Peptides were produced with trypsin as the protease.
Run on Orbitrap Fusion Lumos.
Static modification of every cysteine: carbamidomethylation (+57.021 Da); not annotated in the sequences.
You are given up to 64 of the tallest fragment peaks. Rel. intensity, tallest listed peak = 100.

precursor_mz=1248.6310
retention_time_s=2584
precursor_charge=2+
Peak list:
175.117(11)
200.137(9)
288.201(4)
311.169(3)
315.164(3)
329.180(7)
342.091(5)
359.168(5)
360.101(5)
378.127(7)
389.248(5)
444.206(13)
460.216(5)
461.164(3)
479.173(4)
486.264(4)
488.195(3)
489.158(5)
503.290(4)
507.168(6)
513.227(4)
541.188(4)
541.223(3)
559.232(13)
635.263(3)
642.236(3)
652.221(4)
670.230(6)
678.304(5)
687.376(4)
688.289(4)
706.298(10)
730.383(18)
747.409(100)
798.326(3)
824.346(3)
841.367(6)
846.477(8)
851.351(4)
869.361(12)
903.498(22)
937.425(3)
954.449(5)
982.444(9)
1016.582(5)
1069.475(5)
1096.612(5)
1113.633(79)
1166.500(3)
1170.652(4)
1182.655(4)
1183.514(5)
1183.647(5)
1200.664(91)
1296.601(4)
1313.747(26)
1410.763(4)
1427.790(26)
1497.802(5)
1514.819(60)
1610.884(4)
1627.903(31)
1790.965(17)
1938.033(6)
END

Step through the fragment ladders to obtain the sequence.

The 2+ precursor ion, m/z 1248.6310, has neutral mass 2495.247 Da.

Start at 19.018 (water plus a proton) and follow the y series from the C-terminus:
y1 175.117: +156.099 = R
y2 288.201: +113.084 = L/I
y3 389.248: +101.047 = T
y4 503.290: +114.042 = N
y6 747.409: +244.119 = a mass that would fit F + P, or L/I + M
y7 846.477: +99.068 = V
y8 903.498: +57.021 = G
y9 1016.582: +113.084 = L/I
y10 1113.633: +97.051 = P
y11 1200.664: +87.031 = S
y12 1313.747: +113.083 = L/I
y13 1427.790: +114.043 = N
y14 1514.819: +87.029 = S
y15 1627.903: +113.084 = L/I
y16 1790.965: +163.062 = Y
y17 1938.033: +147.068 = F
Spacing between the final y ion and MH+: 558.22 = unidentified residues

Starting from a proton (1.007), the b series reads from the N-terminus:
b2 200.137: +199.130 = a mass that would fit A + K
b3 329.180: +129.043 = E
b4 444.206: +115.026 = D
b5 559.232: +115.026 = D
b6 706.298: +147.066 = F
b7 869.361: +163.063 = Y
b8 982.444: +113.083 = L/I
b9 1069.475: +87.031 = S
b10 1183.514: +114.039 = N
b11 1296.601: +113.087 = L/I

That gives <gap 199.130>EDDFYLSNLSPLGV<gap 244.119>NTLR; these steps do not settle the rest. L is written for L/I.

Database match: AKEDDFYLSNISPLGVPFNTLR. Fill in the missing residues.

199.130 Da is AK, whose residues add up to 199.132.
244.119 Da is PF, whose residues add up to 244.121.
The whole peptide comes to 2495.270 Da, against 2495.247 measured.

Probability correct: 0.99
Fragment matches: y1+ = 175.117, y2+ = 288.201, y3+ = 389.248, y4+ = 503.290, y6+ = 747.409, y7+ = 846.477, y8+ = 903.498, y9+ = 1016.582, y10+ = 1113.633, y11+ = 1200.664, y12+ = 1313.747, y13+ = 1427.790, y14+ = 1514.819, y15+ = 1627.903, y16+ = 1790.965, y17+ = 1938.033, b2+ = 200.137, b3+ = 329.180, b4+ = 444.206, b5+ = 559.232, b6+ = 706.298, b7+ = 869.361, b8+ = 982.444, b9+ = 1069.475, b10+ = 1183.514, b11+ = 1296.601, y4-NH3+ = 486.264, y6-NH3+ = 730.383, y10-NH3+ = 1096.612, y11-H2O+ = 1182.655, y11-NH3+ = 1183.647, y13-NH3+ = 1410.763, y14-NH3+ = 1497.802, y15-NH3+ = 1610.884, b3-H2O+ = 311.169, b5-H2O+ = 541.223, b6-H2O+ = 688.289, b7-H2O+ = 851.351, b10-NH3+ = 1166.500, a6+ = 678.304, a7+ = 841.367, a8+ = 954.449, internal LSN = 315.164, internal EDD-H2O = 342.091, internal PFN = 359.168, internal EDD = 360.101, internal DDF = 378.127, internal PFNT = 460.216, internal KEDD = 488.195, internal EDDF = 507.168, internal DDFY = 541.188